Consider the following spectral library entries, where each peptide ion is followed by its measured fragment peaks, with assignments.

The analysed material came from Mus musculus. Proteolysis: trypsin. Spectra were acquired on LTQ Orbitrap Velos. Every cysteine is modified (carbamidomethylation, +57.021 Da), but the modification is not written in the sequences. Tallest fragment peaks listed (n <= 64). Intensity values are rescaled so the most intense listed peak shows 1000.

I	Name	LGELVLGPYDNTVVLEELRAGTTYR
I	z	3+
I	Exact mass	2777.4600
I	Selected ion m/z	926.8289
mz|I|ion
129.102|24|
136.076|29|Y immonium
171.113|73|b2
175.119|50|y1
185.165|38|int LV-CO
187.072|24|int GE
213.160|56|int LV
215.140|18|int EL-CO
243.133|43|int EL
272.160|29|a3
300.156|433|b3
326.243|26|int LVL
354.201|40|
367.237|18|int VLGP
368.216|21|
371.229|43|
385.245|79|a4
399.224|153|int GELV
413.239|212|b4
467.287|86|
470.263|18|
481.303|19|
484.312|103|a5
494.291|19|
512.308|121|b5
526.323|21|
569.331|21|
597.392|27|
625.391|26|b6
654.853|19|y11++
699.689|28|
700.364|26|
804.440|28|y14++
829.514|18|
861.462|247|y15++
918.973|51|y16++
1000.496|24|
1001.012|36|
1040.521|30|y18-NH3++
1041.048|20|
1049.033|410|y18++
1055.529|32|
1062.558|29|
1067.521|22|
1068.009|36|
1068.525|49|
1071.056|24|
1077.545|1000|y19++
1107.587|31|
1112.569|32|
1120.602|28|
1121.079|22|
1125.569|31|y20-NH3++
1132.034|19|
1134.087|719|y20++
1178.578|22|y10-NH3
1183.622|178|y21++
1240.181|23|
1241.153|23|
1291.673|27|y11-NH3
1292.661|21|
1379.214|21|
1390.762|21|
1391.740|19|
ID confidence: almost certain, 99%

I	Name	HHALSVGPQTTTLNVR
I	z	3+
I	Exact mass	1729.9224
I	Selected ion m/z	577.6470
mz|I|ion
110.071|312|H immonium
115.087|204|
120.081|344|
127.087|248|int GP-CO
129.102|168|
136.076|89|
147.113|90|
155.082|228|int GP
171.077|149|
172.108|161|
175.119|225|y1
177.103|92|
185.092|78|
209.104|77|int HA
226.119|343|int PQ
258.098|179|
273.643|74|b5++
275.126|550|b2
283.141|156|int GPQ
309.180|99|
328.151|170|b3-H2O
346.162|203|b3
348.167|164|
351.688|130|b7++
371.204|74|y3-NH3
384.724|83|
388.230|179|y3
408.728|116|
428.703|97|
453.719|451|
459.247|263|b4
462.220|83|
497.773|79|
501.315|348|y4
506.285|197|y9-H2O++
506.778|241|y9-NH3++
515.293|120|y9++
528.266|402|b5-H2O
542.294|110|
546.278|291|b5
555.763|85|
565.314|76|
567.291|72|
575.303|89|
575.805|238|
602.362|596|y5
617.352|110|a6
627.338|305|b6-H2O
645.347|270|b6
674.374|84|a7
684.363|178|b7-H2O
702.369|778|b7
703.416|702|y6
768.438|100|
792.886|172|
804.464|1000|y7
897.484|80|
906.430|338|
914.512|141|y8-H2O
915.493|324|y8-NH3
927.485|89|b9
932.516|284|y8
1029.562|96|y9
1086.593|76|y10
ID confidence: almost certain, 99%

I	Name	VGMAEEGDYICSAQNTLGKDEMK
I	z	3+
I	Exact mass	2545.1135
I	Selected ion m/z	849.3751
mz|I|ion
104.053|1000|M immonium
129.103|539|a2
130.086|189|y1-NH3
136.076|617|Y immonium
147.113|457|y1
157.098|338|b2
171.077|307|
175.090|194|int MA-CO
189.070|265|int GM
201.087|394|int AE
203.085|182|int MA
218.150|789|
228.135|268|
243.117|267|
260.107|211|int GMA
278.153|442|y2
283.176|222|
288.138|542|b3
330.131|186|int AEE
331.182|182|a4
336.118|236|int GDY
359.175|217|b4
389.152|219|int GMAE
407.195|223|y3
413.131|186|
418.141|185|
488.219|164|b5
522.226|402|y4
707.344|731|y6
741.341|375|y13++
797.888|189|y14++
798.387|249|y14++ isotope
820.432|220|y7
851.354|206|
879.406|243|y15++
908.372|446|
917.940|181|
921.472|366|y8
940.523|966|
965.442|458|y17++
986.470|228|
1009.411|185|
1020.955|163|y18-H2O++
1029.960|446|y18++
1035.514|434|y9
1056.473|198|
1085.993|187|
1094.476|202|y19++
1130.001|439|y20++
1146.542|246|y10-NH3
1152.494|486|
1163.017|299|
1163.540|541|
1195.503|291|
1200.650|174|
1209.523|495|
1224.033|223|y22++
1234.617|326|y11
1297.986|162|
1321.646|551|y12
1338.565|166|
1464.651|204|y13-NH3
1481.671|868|y13
1594.776|166|y14
ID confidence: almost certain, 99%